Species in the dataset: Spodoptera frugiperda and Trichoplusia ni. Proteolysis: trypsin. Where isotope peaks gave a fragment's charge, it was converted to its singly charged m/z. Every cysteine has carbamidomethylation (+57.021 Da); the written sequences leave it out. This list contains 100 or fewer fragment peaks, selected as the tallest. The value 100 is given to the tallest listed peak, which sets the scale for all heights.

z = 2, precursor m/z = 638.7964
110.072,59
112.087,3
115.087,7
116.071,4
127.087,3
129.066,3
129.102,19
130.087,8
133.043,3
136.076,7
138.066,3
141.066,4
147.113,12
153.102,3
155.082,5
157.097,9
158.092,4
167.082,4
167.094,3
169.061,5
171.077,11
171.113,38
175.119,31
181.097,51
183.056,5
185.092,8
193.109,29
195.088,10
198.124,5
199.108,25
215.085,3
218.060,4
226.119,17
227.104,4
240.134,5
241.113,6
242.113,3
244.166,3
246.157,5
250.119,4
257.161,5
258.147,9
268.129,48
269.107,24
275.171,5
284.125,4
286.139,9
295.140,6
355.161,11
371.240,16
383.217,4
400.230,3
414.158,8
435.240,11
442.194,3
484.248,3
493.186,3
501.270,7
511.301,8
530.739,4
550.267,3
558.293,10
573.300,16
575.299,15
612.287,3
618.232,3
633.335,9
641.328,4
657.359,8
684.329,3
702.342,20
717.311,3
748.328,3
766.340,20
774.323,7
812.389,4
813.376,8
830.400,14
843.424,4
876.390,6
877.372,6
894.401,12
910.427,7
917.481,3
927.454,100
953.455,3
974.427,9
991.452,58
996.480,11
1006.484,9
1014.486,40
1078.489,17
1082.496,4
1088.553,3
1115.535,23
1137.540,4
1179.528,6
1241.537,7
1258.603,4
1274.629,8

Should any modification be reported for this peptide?
Yes, record oxidation on M10.

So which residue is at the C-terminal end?
Residue: arginine (R).

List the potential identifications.
PTSPQESDLM[Oxidation]R
Confidence: very strong

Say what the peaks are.
y8-CH4SO = 927.454, y8 = 991.452, b2-H2O = 181.097, b3-H2O = 268.129, y9-CH4SO = 1014.486, a2 = 171.113, y1 = 175.119, b2 = 199.108, y10-CH4SO = 1115.535, y6 = 766.340, y6-CH4SO = 702.342, y9 = 1078.489, y5-CH4SO = 573.300, y3-CH4SO = 371.240, y7-CH4SO = 830.400, y7 = 894.401, y3 = 435.240, int(PQE) = 355.161, b3 = 286.139, a3 = 258.147, y8-NH3 = 974.427, y10 = 1179.528, y7-NH3 = 877.372, y7-H2O = 876.390, y1-NH3 = 158.092, y9-H2O(2+) = 530.739, y4 = 550.267, y6-H2O = 748.328, int(SPQE) = 442.194, R-NH3 immonium = 112.087

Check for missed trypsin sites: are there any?
No missed sites.

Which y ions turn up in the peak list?
y1, y3, y4, y6, y7, y8, y9 and y10.